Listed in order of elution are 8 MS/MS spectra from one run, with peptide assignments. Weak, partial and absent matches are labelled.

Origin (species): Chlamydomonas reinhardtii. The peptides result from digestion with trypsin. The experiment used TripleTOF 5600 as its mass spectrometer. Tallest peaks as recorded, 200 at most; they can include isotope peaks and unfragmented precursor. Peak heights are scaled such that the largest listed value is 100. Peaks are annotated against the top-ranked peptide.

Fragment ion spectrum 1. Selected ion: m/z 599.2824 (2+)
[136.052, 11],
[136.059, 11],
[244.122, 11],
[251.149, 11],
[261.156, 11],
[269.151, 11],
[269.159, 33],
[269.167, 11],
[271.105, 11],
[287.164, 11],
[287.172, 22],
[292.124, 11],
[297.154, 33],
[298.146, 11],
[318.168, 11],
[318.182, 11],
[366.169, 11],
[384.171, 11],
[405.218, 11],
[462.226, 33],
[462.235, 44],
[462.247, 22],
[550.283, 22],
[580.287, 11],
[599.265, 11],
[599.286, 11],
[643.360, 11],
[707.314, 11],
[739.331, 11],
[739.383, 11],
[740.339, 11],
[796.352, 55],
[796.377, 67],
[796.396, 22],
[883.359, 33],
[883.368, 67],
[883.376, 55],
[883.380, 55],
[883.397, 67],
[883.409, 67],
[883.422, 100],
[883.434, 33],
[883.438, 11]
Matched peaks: y3 261.156 | b4-H2O 297.154 | y4 318.182 | y5 405.218 | y6 462.235 | y9 739.331 | y10 796.352 | y11 883.397
First choice: GGSISGGGYGSGGGK - 90%
Matched intensity: 22%
Bond coverage: 7 of 14
Organism: Homo sapiens

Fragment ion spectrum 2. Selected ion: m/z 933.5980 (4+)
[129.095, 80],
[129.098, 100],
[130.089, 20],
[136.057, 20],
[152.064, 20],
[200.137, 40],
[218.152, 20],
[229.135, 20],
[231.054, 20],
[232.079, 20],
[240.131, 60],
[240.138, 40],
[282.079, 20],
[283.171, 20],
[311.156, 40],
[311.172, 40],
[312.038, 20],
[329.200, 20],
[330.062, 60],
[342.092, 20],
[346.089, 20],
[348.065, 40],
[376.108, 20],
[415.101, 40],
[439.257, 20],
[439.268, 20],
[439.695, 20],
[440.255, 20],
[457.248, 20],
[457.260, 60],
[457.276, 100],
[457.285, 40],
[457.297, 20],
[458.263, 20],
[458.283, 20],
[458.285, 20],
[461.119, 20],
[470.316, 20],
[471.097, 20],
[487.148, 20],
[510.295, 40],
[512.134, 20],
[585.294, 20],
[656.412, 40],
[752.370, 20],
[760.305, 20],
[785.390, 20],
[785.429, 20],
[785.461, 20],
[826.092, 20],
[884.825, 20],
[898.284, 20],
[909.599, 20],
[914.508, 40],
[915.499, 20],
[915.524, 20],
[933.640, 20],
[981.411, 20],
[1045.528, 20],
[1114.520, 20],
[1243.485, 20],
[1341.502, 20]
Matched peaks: y1-NH3 130.089 | b2 200.137 | y2 218.152 | int(PAA) 240.138 | int(PAAA) 311.172 | int(DDD) 346.089 | y5-NH3 440.255 | y5 457.276 | int(DDDD) 461.119 | b5 470.316 | y7 656.412 | y8 785.461 | y9 914.508 | y10 1045.528 | b12-H3PO4 1243.485 | b12 1341.502
First choice: KAAAKDDS(ph)DDDEEDS(ph)DDDDDDEDMEEAKPAAAK - 90%
Matched intensity: 28%
Bond coverage: 9 of 32
Organism: Chlamydomonas reinhardtii

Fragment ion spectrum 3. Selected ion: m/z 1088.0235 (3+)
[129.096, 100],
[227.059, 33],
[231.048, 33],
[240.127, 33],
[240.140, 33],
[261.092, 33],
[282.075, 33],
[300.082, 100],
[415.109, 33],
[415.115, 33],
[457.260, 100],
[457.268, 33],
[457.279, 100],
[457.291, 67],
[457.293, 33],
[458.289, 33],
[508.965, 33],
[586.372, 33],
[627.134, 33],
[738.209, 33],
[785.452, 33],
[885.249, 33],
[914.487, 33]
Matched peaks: b3-H3PO4 300.082 | b4-H3PO4 415.109 | y5 457.279 | y8 785.452 | y9 914.487
First choice: DDS(ph)DDDEEDS(ph)DDDDDDEDMEEAKPAAAK - 60%

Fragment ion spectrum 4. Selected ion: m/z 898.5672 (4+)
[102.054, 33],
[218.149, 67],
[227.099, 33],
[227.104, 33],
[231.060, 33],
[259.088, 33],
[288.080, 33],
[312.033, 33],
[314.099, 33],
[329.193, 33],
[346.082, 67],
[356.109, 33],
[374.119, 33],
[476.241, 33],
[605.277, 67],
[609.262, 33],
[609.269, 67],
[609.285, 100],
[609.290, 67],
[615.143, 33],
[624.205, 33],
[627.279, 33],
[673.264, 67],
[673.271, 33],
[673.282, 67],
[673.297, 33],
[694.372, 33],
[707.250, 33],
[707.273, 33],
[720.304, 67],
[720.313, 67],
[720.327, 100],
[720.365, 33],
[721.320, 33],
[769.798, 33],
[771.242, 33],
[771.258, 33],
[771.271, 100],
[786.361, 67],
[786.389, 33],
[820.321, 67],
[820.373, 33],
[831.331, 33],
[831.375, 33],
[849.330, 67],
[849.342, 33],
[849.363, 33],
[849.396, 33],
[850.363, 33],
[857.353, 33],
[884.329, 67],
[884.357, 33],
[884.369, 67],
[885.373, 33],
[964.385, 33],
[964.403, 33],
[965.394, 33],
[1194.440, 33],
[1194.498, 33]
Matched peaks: immonium E 102.054 | y2 218.149 | int(GDD) 288.080 | int(DEE-H2O) 356.109 | int(DEE) 374.119 | y4 476.241 | y5 605.277 | b6-H3PO4 673.271 | b6-CH4SO 707.250 | y6 720.304 | b6 771.242 | b7-H3PO4 786.361 | y7-H2O 831.331 | y7 849.342 | b7 884.329 | y8 964.385 | y8 iso1 965.394 | y10 1194.440
First choice: RM(ox)GT(ph)NDLPET(ph)TDDEEGDDDDDDDEDEEEAK - 50%; else RM(ox)GT(ph)NDLPETT(ph)DDEEGDDDDDDDEDEEEAK - 40%

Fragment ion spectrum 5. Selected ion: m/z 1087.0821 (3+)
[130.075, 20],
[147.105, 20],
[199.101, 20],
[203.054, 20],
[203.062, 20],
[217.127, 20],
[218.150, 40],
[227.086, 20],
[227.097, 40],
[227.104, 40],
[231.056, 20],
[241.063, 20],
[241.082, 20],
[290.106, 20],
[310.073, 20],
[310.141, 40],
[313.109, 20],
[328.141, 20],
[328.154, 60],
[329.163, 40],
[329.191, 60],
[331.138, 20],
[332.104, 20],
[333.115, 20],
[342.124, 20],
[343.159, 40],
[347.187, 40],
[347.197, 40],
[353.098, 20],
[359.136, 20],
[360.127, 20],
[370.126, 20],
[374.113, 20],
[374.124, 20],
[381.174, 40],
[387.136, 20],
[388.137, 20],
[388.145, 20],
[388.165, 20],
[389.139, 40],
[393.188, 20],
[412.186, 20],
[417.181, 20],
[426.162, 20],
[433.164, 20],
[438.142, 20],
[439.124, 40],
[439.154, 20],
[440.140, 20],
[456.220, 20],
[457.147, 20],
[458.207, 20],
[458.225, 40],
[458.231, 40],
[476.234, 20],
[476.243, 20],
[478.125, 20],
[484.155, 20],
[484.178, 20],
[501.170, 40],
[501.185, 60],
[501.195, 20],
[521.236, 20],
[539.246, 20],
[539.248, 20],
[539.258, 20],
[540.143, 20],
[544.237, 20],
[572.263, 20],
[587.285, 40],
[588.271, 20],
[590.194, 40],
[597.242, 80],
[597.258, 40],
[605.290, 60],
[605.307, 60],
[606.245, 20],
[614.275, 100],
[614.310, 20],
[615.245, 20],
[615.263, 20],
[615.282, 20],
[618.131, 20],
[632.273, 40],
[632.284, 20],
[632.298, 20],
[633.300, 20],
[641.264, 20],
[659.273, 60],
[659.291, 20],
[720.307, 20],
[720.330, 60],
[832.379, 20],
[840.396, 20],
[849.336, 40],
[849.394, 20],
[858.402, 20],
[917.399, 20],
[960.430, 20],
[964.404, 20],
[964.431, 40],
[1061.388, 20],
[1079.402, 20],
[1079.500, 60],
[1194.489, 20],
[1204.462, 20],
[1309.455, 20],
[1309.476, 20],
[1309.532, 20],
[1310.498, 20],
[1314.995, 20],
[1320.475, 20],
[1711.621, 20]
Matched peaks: y2 218.150 | y3 347.197 | b4-NH3 387.136 | y4-H2O 458.225 | y4 476.234 | b5-H2O 501.170 | y5 605.290 | b6-NH3 615.245 | b6 632.273 | y6 720.307 | y7 849.336 | y9-H2O 1061.388 | y9 1079.402 | y11 1309.455
First choice: MGTNDLPETTDDEEGDDDDDDDEDEEEAK - 90%
Matched intensity: 14%
Bond coverage: 9 of 28

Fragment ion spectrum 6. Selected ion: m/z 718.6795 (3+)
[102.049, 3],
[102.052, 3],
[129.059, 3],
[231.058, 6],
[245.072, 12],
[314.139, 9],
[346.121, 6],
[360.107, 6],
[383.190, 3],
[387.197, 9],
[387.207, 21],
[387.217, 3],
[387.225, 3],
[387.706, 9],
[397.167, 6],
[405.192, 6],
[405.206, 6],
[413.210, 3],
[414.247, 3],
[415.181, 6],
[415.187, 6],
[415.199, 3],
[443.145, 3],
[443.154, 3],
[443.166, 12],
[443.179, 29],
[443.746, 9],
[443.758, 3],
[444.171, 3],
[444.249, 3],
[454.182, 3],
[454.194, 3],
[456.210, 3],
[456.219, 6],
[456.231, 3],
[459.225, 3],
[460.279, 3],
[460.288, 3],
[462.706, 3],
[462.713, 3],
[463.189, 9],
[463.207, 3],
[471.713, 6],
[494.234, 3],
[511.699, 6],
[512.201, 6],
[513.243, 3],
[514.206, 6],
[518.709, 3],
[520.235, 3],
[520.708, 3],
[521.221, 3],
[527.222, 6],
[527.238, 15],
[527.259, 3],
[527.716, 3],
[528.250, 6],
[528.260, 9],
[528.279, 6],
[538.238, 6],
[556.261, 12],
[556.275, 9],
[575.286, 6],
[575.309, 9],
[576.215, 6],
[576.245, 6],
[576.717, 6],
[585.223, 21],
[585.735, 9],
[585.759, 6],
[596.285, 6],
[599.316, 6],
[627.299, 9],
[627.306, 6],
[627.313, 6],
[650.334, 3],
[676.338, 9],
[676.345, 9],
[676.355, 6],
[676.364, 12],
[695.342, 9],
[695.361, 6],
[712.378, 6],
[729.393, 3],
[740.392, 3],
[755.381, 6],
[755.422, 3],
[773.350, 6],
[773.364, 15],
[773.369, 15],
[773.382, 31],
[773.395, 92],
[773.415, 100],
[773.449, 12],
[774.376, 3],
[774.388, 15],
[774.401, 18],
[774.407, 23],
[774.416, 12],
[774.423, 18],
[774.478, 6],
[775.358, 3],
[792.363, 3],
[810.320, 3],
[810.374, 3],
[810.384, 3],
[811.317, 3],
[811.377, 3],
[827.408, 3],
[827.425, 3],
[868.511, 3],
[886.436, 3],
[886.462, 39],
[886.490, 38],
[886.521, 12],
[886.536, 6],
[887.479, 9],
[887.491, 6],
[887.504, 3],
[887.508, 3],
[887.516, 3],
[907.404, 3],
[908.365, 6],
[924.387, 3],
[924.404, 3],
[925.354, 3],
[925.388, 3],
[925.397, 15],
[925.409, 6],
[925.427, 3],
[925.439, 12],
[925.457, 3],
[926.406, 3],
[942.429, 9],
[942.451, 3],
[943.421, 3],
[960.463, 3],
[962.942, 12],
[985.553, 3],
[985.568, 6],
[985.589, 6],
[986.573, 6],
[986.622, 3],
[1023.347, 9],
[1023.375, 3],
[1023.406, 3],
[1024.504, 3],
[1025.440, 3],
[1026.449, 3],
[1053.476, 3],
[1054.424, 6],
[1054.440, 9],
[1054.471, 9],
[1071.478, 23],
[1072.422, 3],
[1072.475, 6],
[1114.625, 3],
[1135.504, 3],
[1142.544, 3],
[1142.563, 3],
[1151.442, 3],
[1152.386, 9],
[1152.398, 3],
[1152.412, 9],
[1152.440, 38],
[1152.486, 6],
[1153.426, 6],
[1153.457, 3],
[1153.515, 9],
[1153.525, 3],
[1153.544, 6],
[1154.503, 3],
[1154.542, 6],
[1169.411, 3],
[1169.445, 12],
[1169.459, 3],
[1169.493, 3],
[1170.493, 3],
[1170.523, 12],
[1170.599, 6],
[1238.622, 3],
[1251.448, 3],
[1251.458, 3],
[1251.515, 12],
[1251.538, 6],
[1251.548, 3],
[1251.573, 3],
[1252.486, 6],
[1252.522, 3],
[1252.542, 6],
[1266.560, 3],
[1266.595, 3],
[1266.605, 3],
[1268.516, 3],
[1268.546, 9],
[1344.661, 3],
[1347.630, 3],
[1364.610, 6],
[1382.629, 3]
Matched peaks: int(TDE) 346.121 | y7 2+ 387.207 | y7 2+ iso1 387.706 | b7-NH3 2+ 397.167 | int(PTDE) 443.179 | y8 2+ 443.746 | y8 2+ iso1 444.249 | b8-H2O 2+ 454.182 | b4-NH3 456.219 | y4 460.279 | b8 2+ 463.189 | b9-H3PO4 2+ 471.713 | b9-H2O 2+ 511.699 | b9-NH3 2+ 512.201 | b9 2+ 520.708 | b5-NH3 527.259 | int(PTDEI) 556.261 | y5 575.309 | b10-H2O 2+ 576.215 | b10-NH3 2+ 576.717 | b10 2+ 585.223 | int(PTDEIA) 627.299 | y6 676.355 | b7-H3PO4 712.378 | y7-H2O 755.381 | y7 773.395 | b8-H3PO4 827.408 | y8 886.490 | b8-NH3 908.365 | b8 925.388 | b9-H3PO4 942.429 | y17 2+ 962.942 | y9 985.568 | y9 iso1 986.573 | b9-NH3 1023.375 | b10-H3PO4 1071.478 | b10-H3PO4 iso1 1072.475 | b10-H2O 1151.442 | b10-NH3 1152.412 | b10 1169.445 | b11-H3PO4 1170.523 | b11 1268.516 | y12 1344.661
First choice: QTSRAS(ph)VDDEVLPTDEIAK - 90%; else QTS(ph)RASVDDEVLPTDEIAK - 5%
Matched intensity: 31%
Bond coverage: 10 of 18
Organism: Chlamydomonas reinhardtii

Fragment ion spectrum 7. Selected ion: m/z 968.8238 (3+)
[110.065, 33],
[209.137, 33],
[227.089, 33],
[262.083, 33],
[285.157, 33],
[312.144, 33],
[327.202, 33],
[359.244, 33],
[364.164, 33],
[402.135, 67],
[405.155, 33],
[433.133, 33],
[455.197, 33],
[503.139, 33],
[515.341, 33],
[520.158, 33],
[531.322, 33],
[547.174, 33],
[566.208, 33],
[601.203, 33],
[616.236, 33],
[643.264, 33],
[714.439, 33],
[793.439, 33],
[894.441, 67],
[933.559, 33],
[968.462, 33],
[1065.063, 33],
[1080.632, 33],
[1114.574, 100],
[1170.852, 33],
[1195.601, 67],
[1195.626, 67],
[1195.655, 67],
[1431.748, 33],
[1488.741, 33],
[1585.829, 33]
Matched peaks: int(LVN) 327.202 | y3 359.244 | b4 402.135 | y5 531.322 | b5-H2O 547.174 | y17 2+ 894.441 | y11 1195.601 | y13 1431.748 | y14 1488.741 | y15 1585.829
First choice: DGNDYLVNLIDSPGHVDFSSEVTAALR - 60%

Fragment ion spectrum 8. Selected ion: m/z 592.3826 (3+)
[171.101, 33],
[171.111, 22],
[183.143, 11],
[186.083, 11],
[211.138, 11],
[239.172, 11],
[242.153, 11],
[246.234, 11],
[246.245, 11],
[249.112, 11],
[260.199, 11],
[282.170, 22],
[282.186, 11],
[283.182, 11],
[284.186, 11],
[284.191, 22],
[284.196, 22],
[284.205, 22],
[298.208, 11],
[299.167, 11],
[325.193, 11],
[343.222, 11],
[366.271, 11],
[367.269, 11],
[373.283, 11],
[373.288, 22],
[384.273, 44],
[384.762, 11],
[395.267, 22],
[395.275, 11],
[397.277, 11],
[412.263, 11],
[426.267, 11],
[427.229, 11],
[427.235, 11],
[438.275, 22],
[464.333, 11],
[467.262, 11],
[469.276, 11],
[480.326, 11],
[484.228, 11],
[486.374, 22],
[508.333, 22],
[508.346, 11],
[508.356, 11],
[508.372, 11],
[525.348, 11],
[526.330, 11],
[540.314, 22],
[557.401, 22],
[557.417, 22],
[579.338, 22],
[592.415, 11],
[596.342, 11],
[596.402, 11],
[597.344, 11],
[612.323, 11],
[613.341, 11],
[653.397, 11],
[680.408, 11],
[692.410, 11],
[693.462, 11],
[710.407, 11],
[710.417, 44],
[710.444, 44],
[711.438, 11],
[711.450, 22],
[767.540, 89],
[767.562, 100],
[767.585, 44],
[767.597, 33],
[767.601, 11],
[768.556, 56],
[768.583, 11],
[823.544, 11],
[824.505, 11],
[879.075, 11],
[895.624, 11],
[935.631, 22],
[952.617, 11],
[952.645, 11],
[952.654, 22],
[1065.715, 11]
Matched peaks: b2 171.111 | y2 260.199 | b3 284.196 | y3 373.283 | y7 2+ 384.273 | int(PLAL) 395.267 | b4 397.277 | y4 486.374 | int(PLALL) 508.346 | b6 525.348 | y5 557.401 | b8 653.397 | b9-H2O 692.410 | b9 710.417 | y7 767.540 | y9 952.617 | y10 1065.715
First choice: VALLGAAGGIGQPLALLLK - 99%
Matched intensity: 26%
Bond coverage: 12 of 18
Organism: Chlamydomonas reinhardtii